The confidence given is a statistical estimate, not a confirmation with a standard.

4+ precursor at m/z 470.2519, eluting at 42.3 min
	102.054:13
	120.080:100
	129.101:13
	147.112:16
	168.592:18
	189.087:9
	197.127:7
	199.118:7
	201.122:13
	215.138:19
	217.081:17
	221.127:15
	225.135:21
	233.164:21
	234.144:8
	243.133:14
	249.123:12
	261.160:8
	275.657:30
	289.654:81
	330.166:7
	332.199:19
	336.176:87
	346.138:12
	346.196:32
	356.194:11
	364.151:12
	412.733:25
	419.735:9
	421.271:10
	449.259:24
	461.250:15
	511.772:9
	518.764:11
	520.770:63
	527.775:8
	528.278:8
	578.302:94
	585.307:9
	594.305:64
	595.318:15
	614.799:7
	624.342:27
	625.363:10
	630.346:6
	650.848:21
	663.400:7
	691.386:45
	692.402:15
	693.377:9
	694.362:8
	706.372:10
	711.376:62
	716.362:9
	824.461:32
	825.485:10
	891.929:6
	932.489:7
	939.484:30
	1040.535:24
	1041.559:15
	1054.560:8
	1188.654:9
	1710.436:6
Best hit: (ac)-RHIEIFTDLSSRFSK (prob. 99%)
Modifications: acetylation on the N-terminus
Calculated monoisotopic mass: 1876.9795 Da
Precursor error: -0.6 ppm
Bonds covered: 12 of 14
From protein: X-ray repair cross-complementing protein 5 (XRCC5, P13010)
Protein positions: 130-144
Residues whose order the peaks leave open: S11-F13
Marked peaks: {"E immonium": 102.054, "F immonium": 120.080, "y1-H2O": 129.101, "y1": 147.112, "b2^2+": 168.592, "int. TD-CO": 189.087, "b1": 199.118, "int. LS": 201.122, "int. IE-CO": 215.138, "int. TD": 217.081, "int. FT-CO": 221.127, "b3^2+": 225.135, "int. IF-CO": 233.164, "y2": 234.144, "int. IE": 243.133, "int. FT": 249.123, "int. IF": 261.160, "b4^2+": 289.654, "int. TDL": 330.166, "b2": 336.176, "int. FTD-H2O": 346.138, "b5^2+": 346.196, "y6^2+": 356.194, "int. FTD": 364.151, "y7^2+": 412.733, "b6^2+": 419.735, "b3": 449.259, "b7-H2O^2+": 461.250, "b8-H2O^2+": 518.764, "y9^2+": 520.770, "b4": 578.302, "y10^2+": 594.305, "y5": 624.342, "y11^2+": 650.848, "b5": 691.386, "y6": 711.376, "y7": 824.461, "y8": 939.484, "y9": 1040.535}

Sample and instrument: The material is from Homo sapiens. enzyme=trypsin. Method used for fragmentation: HCD.